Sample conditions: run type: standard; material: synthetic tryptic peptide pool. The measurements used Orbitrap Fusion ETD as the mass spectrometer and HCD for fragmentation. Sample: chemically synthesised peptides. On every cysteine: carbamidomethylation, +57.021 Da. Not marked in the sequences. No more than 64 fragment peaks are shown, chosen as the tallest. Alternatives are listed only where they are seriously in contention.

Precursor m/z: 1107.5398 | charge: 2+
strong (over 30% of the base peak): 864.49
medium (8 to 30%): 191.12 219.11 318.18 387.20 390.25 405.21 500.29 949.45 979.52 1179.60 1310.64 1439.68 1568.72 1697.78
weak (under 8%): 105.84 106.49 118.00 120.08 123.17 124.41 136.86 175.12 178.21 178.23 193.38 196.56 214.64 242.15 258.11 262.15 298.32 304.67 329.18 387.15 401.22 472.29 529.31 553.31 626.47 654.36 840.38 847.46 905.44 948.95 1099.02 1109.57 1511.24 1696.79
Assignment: AFVSIQEEMAEDPLTYKSR
Estimated probability: 0.99
Other possibilities: none in contention
Mods: none; Molecular formula: C97H152N24O33S; Theoretical neutral mass: 2213.0674 Da; Matched intensity: 85%; Cleavages seen: 15 of 18; Precursor neutral mass: 2213.065 Da; Order not fixed by the main ion series: A1-F2, A10-E11, P13-L14
Fragment annotation:
y1 +R 175.12
y2 +S 262.15
y3 +K 390.25
y4 +Y 553.31
y5 +T 654.36
y7 +PL 864.49
y8 +D 979.52
y10 +AE 1179.60
y11 +M 1310.64
y12 +E 1439.68
y13 +E 1568.72
y14 +Q 1696.79
y15++ +I 905.44
y16++ +S 948.95
b2 +AF 219.11
b3 +V 318.18
b4 +S 405.21
y7-NH3 847.46
y14-NH3++ 840.38
b4-H2O 387.20
b5-H2O 500.29
a2 191.12
precursor-NH3++ 1099.02
IQ internal 242.15
QE internal 258.11
SIQ internal 329.18
QEE internal 387.15
imm F 120.08
y16++ isotope 949.45